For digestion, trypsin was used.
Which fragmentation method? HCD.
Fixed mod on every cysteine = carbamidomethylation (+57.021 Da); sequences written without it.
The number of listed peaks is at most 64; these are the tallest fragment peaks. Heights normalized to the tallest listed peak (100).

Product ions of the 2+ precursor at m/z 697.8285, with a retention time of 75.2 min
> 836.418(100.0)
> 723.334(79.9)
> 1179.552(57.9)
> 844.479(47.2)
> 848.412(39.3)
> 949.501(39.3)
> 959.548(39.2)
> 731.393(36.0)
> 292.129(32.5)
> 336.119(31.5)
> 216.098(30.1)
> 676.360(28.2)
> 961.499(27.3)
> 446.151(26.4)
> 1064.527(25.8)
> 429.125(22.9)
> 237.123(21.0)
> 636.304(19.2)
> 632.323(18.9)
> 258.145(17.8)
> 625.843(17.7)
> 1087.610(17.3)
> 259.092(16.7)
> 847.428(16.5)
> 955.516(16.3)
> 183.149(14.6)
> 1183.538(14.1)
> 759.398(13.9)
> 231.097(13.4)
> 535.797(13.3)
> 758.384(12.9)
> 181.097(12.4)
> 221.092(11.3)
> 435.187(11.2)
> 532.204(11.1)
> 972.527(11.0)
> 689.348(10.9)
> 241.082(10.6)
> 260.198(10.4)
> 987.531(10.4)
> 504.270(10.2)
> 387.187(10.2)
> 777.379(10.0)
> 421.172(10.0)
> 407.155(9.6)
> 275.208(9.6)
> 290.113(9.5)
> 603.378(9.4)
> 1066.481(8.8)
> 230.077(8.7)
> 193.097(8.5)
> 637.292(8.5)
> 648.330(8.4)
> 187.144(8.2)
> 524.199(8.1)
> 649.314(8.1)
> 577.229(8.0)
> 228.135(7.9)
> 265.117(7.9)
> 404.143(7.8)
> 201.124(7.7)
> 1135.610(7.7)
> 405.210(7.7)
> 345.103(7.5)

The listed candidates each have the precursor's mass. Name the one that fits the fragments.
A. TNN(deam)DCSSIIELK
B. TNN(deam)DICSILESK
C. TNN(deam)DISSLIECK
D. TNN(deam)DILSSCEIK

Option D, TNN(deam)DILSSCEIK. Matched b and y ion counts: 6 for A, 6 for B, 6 for C and 9 for D.

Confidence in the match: secure
Fragment matches:
260.198 y2
636.304 y5
723.334 y6
836.418 y7
949.501 y8
1064.527 y9
1179.552 y10
216.098 b2
446.151 b4
429.125 b4-NH3
345.103 internal NN(deam)D